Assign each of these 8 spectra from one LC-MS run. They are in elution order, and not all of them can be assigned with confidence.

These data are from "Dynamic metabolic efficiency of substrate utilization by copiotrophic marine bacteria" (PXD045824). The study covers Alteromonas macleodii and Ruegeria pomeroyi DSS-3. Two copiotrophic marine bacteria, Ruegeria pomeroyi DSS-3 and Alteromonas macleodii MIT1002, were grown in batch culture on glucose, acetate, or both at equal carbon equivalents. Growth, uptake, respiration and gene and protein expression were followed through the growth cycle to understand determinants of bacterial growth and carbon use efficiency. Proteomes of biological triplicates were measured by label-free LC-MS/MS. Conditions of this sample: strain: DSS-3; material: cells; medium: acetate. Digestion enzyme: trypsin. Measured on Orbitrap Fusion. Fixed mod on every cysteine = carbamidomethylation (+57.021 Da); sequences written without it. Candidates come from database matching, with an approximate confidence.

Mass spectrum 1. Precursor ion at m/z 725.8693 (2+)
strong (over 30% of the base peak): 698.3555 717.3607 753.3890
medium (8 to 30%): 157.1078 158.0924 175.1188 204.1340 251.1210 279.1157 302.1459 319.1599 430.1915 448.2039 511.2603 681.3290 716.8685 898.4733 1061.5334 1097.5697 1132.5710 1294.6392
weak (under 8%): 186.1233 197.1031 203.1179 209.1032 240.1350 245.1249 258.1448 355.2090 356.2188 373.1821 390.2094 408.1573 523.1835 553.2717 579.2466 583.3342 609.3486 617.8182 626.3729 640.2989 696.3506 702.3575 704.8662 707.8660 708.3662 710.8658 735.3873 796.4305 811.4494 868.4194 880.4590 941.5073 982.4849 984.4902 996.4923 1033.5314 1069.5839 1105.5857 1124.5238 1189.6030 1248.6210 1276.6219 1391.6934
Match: RGIQQDLSYAGSR
Confidence in the match: 90%
Formula: C60H99N21O21 | Calculated monoisotopic mass: 1449.7324 Da | Matched intensity: 63%
Peak annotations: 157.1078 [y1-H2O]; 158.0924 [y1-NH3]; 175.1188 [y1]; 197.1031 [b2-NH3]; 245.1249 [y2-NH3]; 302.1459 [y3-NH3]; 373.1821 [y4-NH3]; 390.2094 [y4]; 553.2717 [y5]; 583.3342 [b5]; 640.2989 [y6]; 681.3290 [b6-NH3]; 698.3555 [b6]; 716.8685 [precursor-H2O++]; 717.3607 [precursor-NH3++]; 735.3873 [y7-H2O]; 753.3890 [y7]; 811.4494 [b7]; 868.4194 [y8]; 880.4590 [b8-H2O]; 898.4733 [b8]; 996.4923 [y9]; 1061.5334 [b9]; 1124.5238 [y10]; 1132.5710 [b10]; 1189.6030 [b11]; 1276.6219 [b12]; 1294.6392 [y12]

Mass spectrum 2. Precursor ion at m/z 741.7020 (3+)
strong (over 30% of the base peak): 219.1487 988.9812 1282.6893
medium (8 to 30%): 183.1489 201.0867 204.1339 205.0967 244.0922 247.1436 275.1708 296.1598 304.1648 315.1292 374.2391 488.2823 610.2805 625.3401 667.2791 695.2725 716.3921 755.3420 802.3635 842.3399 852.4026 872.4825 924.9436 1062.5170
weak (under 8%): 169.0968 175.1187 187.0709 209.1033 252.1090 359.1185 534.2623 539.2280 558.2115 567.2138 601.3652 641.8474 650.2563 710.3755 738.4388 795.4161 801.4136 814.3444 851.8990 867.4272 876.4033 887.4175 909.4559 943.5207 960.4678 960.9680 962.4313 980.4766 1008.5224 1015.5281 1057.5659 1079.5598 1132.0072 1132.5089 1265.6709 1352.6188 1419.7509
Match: VFGADDQAHPAVNYLHNVAGK
Confidence in the match: 99%
Formula: C99H147N29O30 | Calculated monoisotopic mass: 2222.0869 Da | Matched intensity: 60%
Peak annotations: 169.0968 [internal PA]; 187.0709 [internal AD]; 204.1339 [y2]; 205.0967 [internal FG]; 209.1033 [internal AH]; 219.1487 [a2]; 244.0922 [internal DQ]; 247.1436 [b2]; 252.1090 [internal HN]; 275.1708 [y3]; 304.1648 [b3]; 315.1292 [internal DQA]; 359.1185 [internal DDQ]; 374.2391 [y4]; 488.2823 [y5]; 625.3401 [y6]; 641.8474 [y12++]; 710.3755 [y13++]; 801.4136 [y15-NH3++]; 924.9436 [y17++]; 960.4678 [y18++]; 960.9680 [y18++ 13C]; 988.9812 [y19++]; 1015.5281 [y9]; 1062.5170 [y20++]; 1265.6709 [y12-NH3]; 1282.6893 [y12]; 1419.7509 [y13]

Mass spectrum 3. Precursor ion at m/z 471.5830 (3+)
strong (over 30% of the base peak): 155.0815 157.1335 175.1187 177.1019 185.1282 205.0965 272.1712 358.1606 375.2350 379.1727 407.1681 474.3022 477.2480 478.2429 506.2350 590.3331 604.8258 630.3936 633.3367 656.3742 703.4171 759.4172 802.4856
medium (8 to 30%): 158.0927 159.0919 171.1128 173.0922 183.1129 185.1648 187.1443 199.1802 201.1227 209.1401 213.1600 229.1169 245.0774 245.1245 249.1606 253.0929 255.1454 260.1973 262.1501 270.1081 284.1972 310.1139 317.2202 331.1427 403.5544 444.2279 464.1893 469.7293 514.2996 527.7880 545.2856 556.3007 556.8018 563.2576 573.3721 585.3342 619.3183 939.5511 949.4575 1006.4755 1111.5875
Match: FGPGDHVILCGIK
Confidence in the match: 99%
Formula: C64H101N17O17S | Calculated monoisotopic mass: 1411.7282 Da | Matched intensity: 43%
Peak annotations: 177.1019 [a2]; 205.0965 [b2]; 260.1973 [y2]; 270.1081 [internal PGD]; 310.1139 [internal GDH]; 317.2202 [y3]; 331.1427 [internal LCG]; 403.5544 [y11+++]; 407.1681 [internal PGDH]; 444.2279 [internal ILCG]; 477.2480 [y4]; 506.2350 [internal PGDHV]; 527.7880 [y9++]; 556.3007 [y10++]; 556.8018 [y10++ 13C]; 590.3331 [y5]; 604.8258 [y11++]; 619.3183 [internal PGDHVI]; 633.3367 [y12++]; 703.4171 [y6]; 802.4856 [y7]; 939.5511 [y8]; 1111.5875 [y10]

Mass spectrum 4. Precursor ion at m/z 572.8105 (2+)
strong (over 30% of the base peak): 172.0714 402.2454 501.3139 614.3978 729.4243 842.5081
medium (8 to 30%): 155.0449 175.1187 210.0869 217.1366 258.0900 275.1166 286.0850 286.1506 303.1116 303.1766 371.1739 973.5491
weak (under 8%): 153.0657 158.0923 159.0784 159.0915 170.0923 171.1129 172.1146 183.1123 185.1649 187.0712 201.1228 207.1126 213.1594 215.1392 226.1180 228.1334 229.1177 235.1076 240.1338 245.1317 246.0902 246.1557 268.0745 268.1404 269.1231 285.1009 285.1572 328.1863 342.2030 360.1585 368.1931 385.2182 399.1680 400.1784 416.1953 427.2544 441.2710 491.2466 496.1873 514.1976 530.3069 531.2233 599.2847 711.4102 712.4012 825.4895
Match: GNMLDLVVQR
Confidence in the match: 99%
Formula: C48H85N15O15S | Calculated monoisotopic mass: 1143.6070 Da | Matched intensity: 86%
Peak annotations: 155.0449 [b2-NH3]; 158.0923 [y1-NH3]; 172.0714 [b2]; 175.1187 [y1]; 185.1649 [internal LV-CO]; 201.1228 [internal LD-CO]; 213.1594 [internal LV]; 217.1366 [internal ML-CO]; 228.1334 [internal VQ]; 229.1177 [internal LD]; 245.1317 [internal ML]; 246.0902 [internal NM]; 275.1166 [a3]; 285.1009 [b3-H2O]; 286.0850 [b3-NH3]; 286.1506 [y2-NH3]; 303.1116 [b3]; 303.1766 [y2]; 328.1863 [internal DLV]; 342.2030 [internal LDL]; 360.1585 [internal MLD]; 385.2182 [y3-NH3]; 399.1680 [b4-NH3]; 402.2454 [y3]; 416.1953 [b4]; 427.2544 [internal DLVV]; 441.2710 [internal LDLV]; 501.3139 [y4]; 514.1976 [b5-NH3]; 531.2233 [b5]; 614.3978 [y5]; 711.4102 [y6-H2O]; 712.4012 [y6-NH3]; 729.4243 [y6]; 825.4895 [y7-NH3]; 842.5081 [y7]; 973.5491 [y8]

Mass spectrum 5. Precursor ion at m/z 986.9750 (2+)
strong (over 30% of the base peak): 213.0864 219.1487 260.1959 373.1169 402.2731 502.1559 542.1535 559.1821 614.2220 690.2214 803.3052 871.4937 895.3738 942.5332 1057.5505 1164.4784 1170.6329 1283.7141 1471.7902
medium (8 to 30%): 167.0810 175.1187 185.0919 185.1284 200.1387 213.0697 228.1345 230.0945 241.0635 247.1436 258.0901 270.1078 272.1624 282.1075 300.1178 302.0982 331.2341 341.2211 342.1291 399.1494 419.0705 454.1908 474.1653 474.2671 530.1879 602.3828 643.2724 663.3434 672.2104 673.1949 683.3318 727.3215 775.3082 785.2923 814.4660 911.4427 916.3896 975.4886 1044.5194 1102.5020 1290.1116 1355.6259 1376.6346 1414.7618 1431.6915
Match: CPDEGMILDAGPDSLAAIK
Confidence in the match: 99%
Formula: C83H137N21O30S2 | Calculated monoisotopic mass: 1971.9282 Da | Matched intensity: 65%
Peak annotations: 185.0919 [internal PD-CO]; 185.1284 [internal LA]; 213.0864 [internal PD]; 230.0945 [a2]; 258.0901 [b2]; 260.1959 [y2]; 270.1078 [internal GPD]; 272.1624 [internal SLA]; 282.1075 [internal PDS-H2O]; 300.1178 [internal PDS]; 302.0982 [internal DEG]; 331.2341 [y3]; 342.1291 [internal PDE]; 373.1169 [b3]; 399.1494 [internal PDEG]; 402.2731 [y4]; 474.1653 [a4]; 502.1559 [b4]; 530.1879 [internal PDEGM]; 559.1821 [b5]; 602.3828 [y6]; 643.2724 [internal PDEGMI]; 672.2104 [b6-H2O]; 690.2214 [b6]; 775.3082 [a7]; 785.2923 [b7-H2O]; 803.3052 [b7]; 814.4660 [y8]; 871.4937 [y9]; 916.3896 [b8]; 942.5332 [y10]; 1057.5505 [y11]; 1170.6329 [y12]; 1283.7141 [y13]; 1414.7618 [y14]; 1471.7902 [y15]

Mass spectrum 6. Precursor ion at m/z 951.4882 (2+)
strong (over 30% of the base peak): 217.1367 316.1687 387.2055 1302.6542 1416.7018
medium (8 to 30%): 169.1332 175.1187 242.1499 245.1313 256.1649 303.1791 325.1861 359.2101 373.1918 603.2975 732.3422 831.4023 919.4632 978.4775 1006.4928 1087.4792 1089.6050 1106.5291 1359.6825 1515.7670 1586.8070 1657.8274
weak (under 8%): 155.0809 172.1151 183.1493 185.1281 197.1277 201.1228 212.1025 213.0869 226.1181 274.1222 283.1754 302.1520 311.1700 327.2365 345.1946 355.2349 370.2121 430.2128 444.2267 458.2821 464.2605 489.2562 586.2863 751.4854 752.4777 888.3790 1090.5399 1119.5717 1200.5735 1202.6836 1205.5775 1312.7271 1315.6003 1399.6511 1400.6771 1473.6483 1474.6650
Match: MIAAVGGPVQFVENWQR
Confidence in the match: 99%
Formula: C86H132N24O23S | Calculated monoisotopic mass: 1900.9618 Da | Matched intensity: 75%
Peak annotations: 155.0809 [internal GP]; 169.1332 [internal PV-CO]; 175.1187 [y1]; 185.1281 [internal IA]; 197.1277 [internal PV]; 212.1025 [internal GGP]; 217.1367 [a2]; 242.1499 [internal AAV]; 245.1313 [b2]; 256.1649 [internal IAA]; 303.1791 [y2]; 311.1700 [internal VGGP]; 316.1687 [b3]; 325.1861 [internal PVQ]; 355.2349 [internal IAAV]; 359.2101 [a4]; 387.2055 [b4]; 489.2562 [y3]; 603.2975 [y4]; 732.3422 [y5]; 831.4023 [y6]; 978.4775 [y7]; 1106.5291 [y8]; 1302.6542 [y10]; 1359.6825 [y11]; 1416.7018 [y12]; 1515.7670 [y13]; 1586.8070 [y14]
Likely co-fragmented peptide: DARPDEGFAQIDGDTFLSPGSVDAAFR (3+, m/z 952.11): 464.2605 [y4]; 888.3790 [b8]; 919.4632 [y9]; 1006.4928 [y10]; 1087.4792 [b10]; 1119.5717 [y11]

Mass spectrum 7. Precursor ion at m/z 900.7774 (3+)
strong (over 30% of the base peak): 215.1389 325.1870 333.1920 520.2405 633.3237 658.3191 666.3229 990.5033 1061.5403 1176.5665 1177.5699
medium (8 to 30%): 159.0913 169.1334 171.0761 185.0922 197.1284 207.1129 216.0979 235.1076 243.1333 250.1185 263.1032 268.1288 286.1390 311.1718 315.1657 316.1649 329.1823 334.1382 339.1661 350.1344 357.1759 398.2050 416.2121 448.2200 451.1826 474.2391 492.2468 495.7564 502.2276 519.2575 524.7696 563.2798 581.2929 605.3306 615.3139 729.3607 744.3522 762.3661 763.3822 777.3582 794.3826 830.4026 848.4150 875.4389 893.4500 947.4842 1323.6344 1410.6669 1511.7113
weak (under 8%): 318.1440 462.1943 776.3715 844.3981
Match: EIPSTAYISQVTSFDAPVQFADWK
Confidence in the match: 99%
Formula: C125H182N28O39 | Calculated monoisotopic mass: 2699.3119 Da | Matched intensity: 86%
Peak annotations: 159.0913 [imm W]; 169.1334 [internal PV-CO]; 185.0922 [internal PS]; 197.1284 [internal PV]; 207.1129 [internal AY-CO]; 215.1389 [a2]; 216.0979 [y3-NH3++]; 235.1076 [internal AY]; 243.1333 [b2]; 263.1032 [internal FD]; 268.1288 [internal PST-H2O]; 286.1390 [internal PST]; 311.1718 [internal ISQ-H2O]; 315.1657 [internal SQV]; 316.1649 [y2-NH3]; 325.1870 [internal PVQ]; 329.1823 [internal ISQ]; 333.1920 [y2]; 334.1382 [internal FDA]; 350.1344 [internal SFD]; 357.1759 [internal PSTA]; 416.2121 [internal SQVT]; 448.2200 [y3]; 451.1826 [internal TSFD]; 462.1943 [internal QFAD]; 492.2468 [internal YISQ]; 495.7564 [y8++]; 502.2276 [y4-NH3]; 519.2575 [y4]; 520.2405 [internal PSTAY]; 581.2929 [b6-H2O]; 633.3237 [internal PSTAYI]; 658.3191 [internal PVQFAD]; 666.3229 [y5]; 744.3522 [b7-H2O]; 762.3661 [b7]; 776.3715 [y6-H2O]; 777.3582 [y6-NH3]; 794.3826 [y6]; 893.4500 [y7]; 990.5033 [y8]; 1061.5403 [y9]; 1176.5665 [y10]; 1177.5699 [y10 13C]; 1323.6344 [y11]; 1410.6669 [y12]; 1511.7113 [y13]

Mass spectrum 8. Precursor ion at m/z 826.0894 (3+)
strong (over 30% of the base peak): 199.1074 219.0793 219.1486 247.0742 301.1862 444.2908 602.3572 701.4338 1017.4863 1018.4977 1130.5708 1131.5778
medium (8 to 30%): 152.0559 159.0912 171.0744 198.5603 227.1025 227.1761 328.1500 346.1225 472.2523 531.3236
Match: DMIGFLSNILNGIAPETFAGNPGK
Confidence in the match: 60%
Alternatives: anything else (40%)
Peak annotations: 219.0793 [a2]; 247.0742 [b2]; 301.1862 [y3]; 328.1500 [internal PET]; 472.2523 [y5]; 1017.4863 [y10]